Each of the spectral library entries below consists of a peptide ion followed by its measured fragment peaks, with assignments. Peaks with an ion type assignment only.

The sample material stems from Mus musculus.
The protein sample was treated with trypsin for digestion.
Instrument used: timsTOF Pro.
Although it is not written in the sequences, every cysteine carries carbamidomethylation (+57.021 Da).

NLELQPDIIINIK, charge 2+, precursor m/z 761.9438
228.13;23 b2, 326.17;6 int(PDI), 339.16;4 b3-H2O, 357.17;22 b3, 374.23;10 y3
452.25;6 b4-H2O, 463.29;3 y8++, 470.26;21 b4, 487.32;3 y4, 518.31;8 y9-H2O++
527.32;5 y9++, 580.31;6 b5-H2O, 600.40;18 y5, 639.38;8 y11-H2O++, 648.39;3 y11++
666.37;14 int(PDIIIN), 713.49;5 y6, 753.44;5 p-NH3++, 908.55;10 y8-NH3, 925.57;100 y8
1036.60;9 y9-NH3, 1053.63;11 y9, 1166.71;14 y10, 1278.74;3 y11-NH3, 1295.75;12 y11
Reliability: firm, 99%